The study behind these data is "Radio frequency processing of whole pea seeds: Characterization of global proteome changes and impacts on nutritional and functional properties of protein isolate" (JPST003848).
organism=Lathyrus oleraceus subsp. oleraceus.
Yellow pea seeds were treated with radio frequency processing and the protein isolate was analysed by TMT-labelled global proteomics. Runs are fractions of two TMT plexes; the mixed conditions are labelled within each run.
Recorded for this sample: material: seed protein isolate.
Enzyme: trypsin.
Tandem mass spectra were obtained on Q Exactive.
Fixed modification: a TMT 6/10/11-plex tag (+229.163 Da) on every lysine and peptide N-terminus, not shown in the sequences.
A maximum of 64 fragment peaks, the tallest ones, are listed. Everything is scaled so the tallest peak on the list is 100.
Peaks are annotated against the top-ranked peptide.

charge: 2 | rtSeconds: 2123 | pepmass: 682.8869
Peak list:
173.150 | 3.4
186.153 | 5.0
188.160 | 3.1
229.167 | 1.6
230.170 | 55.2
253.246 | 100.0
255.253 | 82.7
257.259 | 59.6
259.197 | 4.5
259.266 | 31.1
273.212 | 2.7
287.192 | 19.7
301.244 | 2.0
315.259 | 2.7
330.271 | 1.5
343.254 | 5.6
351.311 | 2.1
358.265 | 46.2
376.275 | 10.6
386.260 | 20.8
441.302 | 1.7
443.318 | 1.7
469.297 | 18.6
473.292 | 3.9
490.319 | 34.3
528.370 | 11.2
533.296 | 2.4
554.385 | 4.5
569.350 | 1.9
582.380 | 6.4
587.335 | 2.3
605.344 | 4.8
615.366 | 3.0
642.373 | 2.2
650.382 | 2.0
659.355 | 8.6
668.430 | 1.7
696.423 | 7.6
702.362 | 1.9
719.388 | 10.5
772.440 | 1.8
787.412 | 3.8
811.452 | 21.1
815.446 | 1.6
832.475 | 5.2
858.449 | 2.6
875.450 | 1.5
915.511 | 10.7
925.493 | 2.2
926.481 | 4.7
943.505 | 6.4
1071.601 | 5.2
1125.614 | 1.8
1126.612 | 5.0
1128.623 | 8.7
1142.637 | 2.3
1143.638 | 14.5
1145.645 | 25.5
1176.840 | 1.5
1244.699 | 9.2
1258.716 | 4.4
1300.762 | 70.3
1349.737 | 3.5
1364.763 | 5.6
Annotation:
376.275 y1 +K
490.319 y2 +N
605.344 y3 +D
719.388 y4 +N
832.475 y5 +L
287.192 b1 +G
386.260 b2 +V
533.296 b3 +M[+15.9949]
875.450 b6 +LND
473.292 y2-NH3
587.335 y3-H2O
702.362 y4-NH3
815.446 y5-NH3
915.511 y6-CH4SO
469.297 b3-CH4SO
582.380 b4-CH4SO
696.423 b5-CH4SO
811.452 b6-CH4SO
925.493 b7-CH4SO
259.197 a1
358.265 a2
1364.763 parent
230.170 tag ion
Leading candidate: GVM[+15.9949]LNDNK (weak) / GVM[+15.9949]INDNK (weak)
Measured neutral mass: 1363.759 Da